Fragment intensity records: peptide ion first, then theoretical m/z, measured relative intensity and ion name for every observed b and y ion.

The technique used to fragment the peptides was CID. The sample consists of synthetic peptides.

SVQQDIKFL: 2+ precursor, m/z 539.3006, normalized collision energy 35
187.108	8	b_2
260.678	9	y_4(2+)
279.170	53	y_2
315.166	10	b_3
382.221	4	y_6(2+)
400.219	7	b_7(2+)
407.265	53	y_3
443.225	9	b_4
446.250	100	y_7(2+)
473.753	63	b_8(2+)
495.785	7	y_8(2+)
520.349	25	y_4
558.252	11	b_5
635.376	16	y_5
671.336	62	b_6
763.435	25	y_6
799.431	49	b_7
891.493	29	y_7
946.499	54	b_8

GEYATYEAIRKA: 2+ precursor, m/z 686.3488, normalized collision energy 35
218.150	2	y_2
344.211	1	y_6(2+)
350.135	12	b_3
374.251	15	y_3
421.172	4	b_4
425.743	4	y_7(2+)
476.267	10	y_8(2+)
487.335	19	y_4
511.785	14	y_9(2+)
522.219	7	b_5
558.372	32	y_5
577.777	100	b_10(2+)
593.317	39	y_10(2+)
641.825	40	b_11(2+)
814.325	5	b_7
850.478	34	y_7
885.362	7	b_8
951.526	35	y_8
998.447	4	b_9
1022.563	15	y_9
1154.548	13	b_10
1185.626	7	y_10

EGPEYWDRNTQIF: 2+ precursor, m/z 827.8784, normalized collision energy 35
279.170	5	y_2
389.714	1	y_6(2+)
407.229	3	y_3
413.167	2	b_4
508.277	2	y_4
540.267	2	y_8(2+)
574.244	2	b_9(2+)
576.230	5	b_5
622.320	4	y_5
624.768	7	b_10(2+)
686.320	3	y_10(2+)
688.797	47	b_11(2+)
734.846	10	y_11(2+)
745.339	100	b_12(2+)
762.309	7	b_6
763.357	9	y_12(2+)
778.421	12	y_6
877.336	4	b_7
893.448	7	y_7
1033.437	4	b_8
1079.527	13	y_8
1147.480	1	b_9
1242.590	4	y_9
1248.528	5	b_10
1376.587	9	b_11

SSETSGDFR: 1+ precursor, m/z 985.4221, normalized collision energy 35
304.114	2	b_3
322.187	100	y_2
581.268	4	y_5
664.242	5	b_7
682.315	46	y_6
811.310	7	b_8
898.390	4	y_8

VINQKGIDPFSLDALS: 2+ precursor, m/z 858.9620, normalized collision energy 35
327.203	2	b_3
405.198	2	y_4
455.261	5	b_4
483.274	2	b_9(2+)
518.282	2	y_5
583.356	5	b_5
600.325	1	b_11(2+)
605.314	4	y_6
631.835	5	y_12(2+)
640.378	3	b_6
656.867	8	b_12(2+)
695.864	6	y_13(2+)
714.380	21	b_13(2+)
749.899	62	b_14(2+)
752.383	20	y_7
753.462	45	b_7
806.441	100	b_15(2+)
809.428	10	y_15(2+)
849.435	36	y_8
868.489	21	b_8
964.462	15	y_9
965.541	7	b_9
1077.546	3	y_10
1112.610	12	b_10
1134.568	6	y_11
1199.642	4	b_11
1262.663	18	y_12
1312.726	9	b_12
1390.721	4	y_13
1427.753	3	b_13
1498.790	3	b_14
1504.764	3	y_14